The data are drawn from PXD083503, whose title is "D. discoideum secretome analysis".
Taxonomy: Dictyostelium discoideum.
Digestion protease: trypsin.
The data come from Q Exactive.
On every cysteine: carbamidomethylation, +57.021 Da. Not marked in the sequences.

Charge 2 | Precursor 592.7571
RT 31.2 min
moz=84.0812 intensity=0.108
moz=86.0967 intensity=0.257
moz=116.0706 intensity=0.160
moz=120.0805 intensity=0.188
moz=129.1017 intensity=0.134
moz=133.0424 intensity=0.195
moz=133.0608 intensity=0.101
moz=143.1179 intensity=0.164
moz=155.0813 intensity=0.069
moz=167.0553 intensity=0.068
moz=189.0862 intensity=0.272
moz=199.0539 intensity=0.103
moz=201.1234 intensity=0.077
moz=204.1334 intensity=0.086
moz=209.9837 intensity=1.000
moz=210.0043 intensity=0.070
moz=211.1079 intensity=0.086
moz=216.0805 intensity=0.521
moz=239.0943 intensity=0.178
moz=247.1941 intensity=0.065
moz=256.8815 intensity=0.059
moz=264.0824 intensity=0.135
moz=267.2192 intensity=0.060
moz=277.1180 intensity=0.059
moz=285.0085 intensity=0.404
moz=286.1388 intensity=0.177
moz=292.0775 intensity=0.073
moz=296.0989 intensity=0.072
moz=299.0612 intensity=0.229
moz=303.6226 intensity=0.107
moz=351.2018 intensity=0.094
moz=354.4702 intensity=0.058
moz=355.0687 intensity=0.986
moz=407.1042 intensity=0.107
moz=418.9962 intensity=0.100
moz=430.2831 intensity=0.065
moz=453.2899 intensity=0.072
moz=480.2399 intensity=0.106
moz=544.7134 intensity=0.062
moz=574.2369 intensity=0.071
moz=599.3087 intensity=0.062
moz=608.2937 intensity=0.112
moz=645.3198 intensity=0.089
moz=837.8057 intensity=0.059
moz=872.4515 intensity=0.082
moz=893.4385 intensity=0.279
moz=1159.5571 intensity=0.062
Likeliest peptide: CMDAVQEFGK
ID confidence: 99%
Runners-up: -
Mods: only the fixed ones; Chemical formula: C49H77N13O17S2; Theoretical neutral mass: 1183.5002 Da; Precursor error: -0.4 ppm; Share of listed intensity explained: 19%; Bonds covered: 5 of 9; Organism: Dictyostelium discoideum; Neutral mass: 1183.500 Da
Explained peaks:
Imm-K-NH3: 84.0812
Imm-F: 120.0805
y1-H2O: 129.1017
a1: 133.0424
y2: 204.1334
a2: 264.0824
b2: 292.0775
y3: 351.2018
b3: 407.1042
y4: 480.2399
y8: 893.4385